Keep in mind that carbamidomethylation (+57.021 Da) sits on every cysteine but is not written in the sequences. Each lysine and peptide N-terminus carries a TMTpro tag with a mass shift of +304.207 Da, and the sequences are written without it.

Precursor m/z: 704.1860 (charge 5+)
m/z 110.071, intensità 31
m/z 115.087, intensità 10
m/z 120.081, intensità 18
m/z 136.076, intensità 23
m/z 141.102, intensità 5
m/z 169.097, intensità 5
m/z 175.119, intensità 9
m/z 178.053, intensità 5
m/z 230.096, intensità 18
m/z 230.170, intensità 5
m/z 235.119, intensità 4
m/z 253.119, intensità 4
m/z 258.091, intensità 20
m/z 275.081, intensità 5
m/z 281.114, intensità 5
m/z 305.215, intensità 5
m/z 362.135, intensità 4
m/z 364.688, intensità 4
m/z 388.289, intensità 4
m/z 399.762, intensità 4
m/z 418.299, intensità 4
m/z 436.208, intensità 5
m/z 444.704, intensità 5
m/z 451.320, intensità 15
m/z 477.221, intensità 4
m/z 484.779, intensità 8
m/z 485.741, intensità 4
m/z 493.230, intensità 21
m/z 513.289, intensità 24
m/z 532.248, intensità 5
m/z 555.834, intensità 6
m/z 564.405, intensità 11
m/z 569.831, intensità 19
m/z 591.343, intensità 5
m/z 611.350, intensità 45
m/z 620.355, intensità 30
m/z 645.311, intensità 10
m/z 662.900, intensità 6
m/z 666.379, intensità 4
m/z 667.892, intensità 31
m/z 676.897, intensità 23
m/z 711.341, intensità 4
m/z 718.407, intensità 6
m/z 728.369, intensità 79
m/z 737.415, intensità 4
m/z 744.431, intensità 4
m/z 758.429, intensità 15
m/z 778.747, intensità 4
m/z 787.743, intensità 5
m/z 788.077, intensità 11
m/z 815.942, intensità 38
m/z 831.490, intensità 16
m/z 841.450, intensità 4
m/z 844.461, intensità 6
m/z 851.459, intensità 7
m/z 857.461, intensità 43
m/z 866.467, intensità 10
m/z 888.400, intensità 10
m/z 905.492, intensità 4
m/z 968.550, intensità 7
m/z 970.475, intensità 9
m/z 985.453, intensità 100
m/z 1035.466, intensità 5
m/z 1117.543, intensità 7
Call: IQEETHHLVEAIREEGGQPFNPHLK
Match probability: 0.90
PTMs: only the fixed ones
Chemical formula: C144[13C]14H248N40[15N]4O46
Precursor error: +4.7 ppm
Explained intensity: 13%
Cleavages seen: 6 of 24
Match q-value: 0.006
Measured neutral mass: 3515.894 Da
Peak identities: 110.071: H immonium; 120.081: F immonium; 305.215: cleaved tag; 399.762: y(4)++; 418.299: b(1); 451.320: y(1); 564.405: y(2); 787.743: b(18)+++; 788.077: b(18)+++ isotope; 844.461: b(12)-NH3++; 905.492: b(5)
Further peaks fit a co-eluting peptide: VEANLHGLTLYDTVPCPVNNER/4 at m/z 704.62, with 175.119: y(1); 532.248: y(4); 718.407: b(4); 728.369: y(6); 831.490: b(5); 888.400: y(7); 968.550: b(6); 985.453: y(8)

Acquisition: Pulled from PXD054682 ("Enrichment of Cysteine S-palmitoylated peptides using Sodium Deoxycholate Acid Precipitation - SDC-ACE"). Species listed for the study: Acyrthosiphon pisum and Mus musculus. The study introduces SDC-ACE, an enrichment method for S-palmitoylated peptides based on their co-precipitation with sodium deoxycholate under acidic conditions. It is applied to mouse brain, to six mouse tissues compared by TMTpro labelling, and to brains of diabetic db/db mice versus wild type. The sample: material: tissue membrane protein fraction (pooled TMT mix of six tissues); tmt channels: kidney, heart, brain, liver, brown adipose tissue, white adipose tissue (2 replicates each), tissue mixture; extract: SDC-ACE enriched de-palmitoylated peptides; method: TMTpro labelling, high pH RP fractionation, Orbitrap Exploris 480, HCD; fraction: high pH fraction 05. Protease for the digest: trypsin. Fragmentation by HCD.